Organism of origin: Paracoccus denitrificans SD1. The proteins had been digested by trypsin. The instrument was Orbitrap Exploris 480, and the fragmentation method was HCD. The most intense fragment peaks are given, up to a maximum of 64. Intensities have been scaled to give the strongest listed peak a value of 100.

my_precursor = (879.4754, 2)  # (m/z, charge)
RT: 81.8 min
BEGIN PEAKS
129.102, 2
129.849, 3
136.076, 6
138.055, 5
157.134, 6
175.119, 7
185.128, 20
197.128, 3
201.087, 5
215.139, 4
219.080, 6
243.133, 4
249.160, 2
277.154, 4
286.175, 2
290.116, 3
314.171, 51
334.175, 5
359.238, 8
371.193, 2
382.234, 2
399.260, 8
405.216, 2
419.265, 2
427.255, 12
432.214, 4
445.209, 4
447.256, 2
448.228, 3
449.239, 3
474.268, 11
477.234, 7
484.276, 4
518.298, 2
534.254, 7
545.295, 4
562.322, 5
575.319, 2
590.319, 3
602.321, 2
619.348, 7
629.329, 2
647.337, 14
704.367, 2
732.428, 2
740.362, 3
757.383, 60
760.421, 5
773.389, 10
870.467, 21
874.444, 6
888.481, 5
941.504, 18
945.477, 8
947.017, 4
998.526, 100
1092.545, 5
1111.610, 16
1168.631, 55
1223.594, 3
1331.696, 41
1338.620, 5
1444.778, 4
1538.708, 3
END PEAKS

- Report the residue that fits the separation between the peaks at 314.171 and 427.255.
  Gap of 113.084 observed, consistent with residue mass 113.084 for leucine or isoleucine (L/I).

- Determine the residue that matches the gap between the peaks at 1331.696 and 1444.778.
  Taking the difference yields 113.082, in agreement with leucine or isoleucine (L/I), residue mass 113.084.

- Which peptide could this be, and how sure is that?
  1. LAEIYGIGALPADDLAR | 99%

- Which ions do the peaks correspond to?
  [(998.526, "y_10"), (757.383, "y_7"), (1168.631, "y_12"), (314.171, "b_3"), (1331.696, "y_13"), (870.467, "y_8"), (185.128, "b_2"), (941.504, "y_9"), (1111.610, "y_11"), (647.337, "b_6"), (427.255, "b_4"), (474.268, "y_4"), (359.238, "y_3"), (399.260, "a_4"), (175.119, "y_1"), (477.234, "int AEIY"), (619.348, "a_6"), (136.076, "immonium Y"), (157.134, "a_2"), (334.175, "int IYG"), (201.087, "int AE"), (888.481, "b_9"), (760.421, "b_7"), (562.322, "a_5"), (1444.778, "y_14"), (243.133, "int EI"), (215.139, "int EI-28"), (277.154, "int IY"), (590.319, "b_5"), (740.362, "y_7-17"), (732.428, "a_7"), (249.160, "int IY-28"), (447.256, "int IYGI"), (629.329, "b_6-18"), (286.175, "a_3")]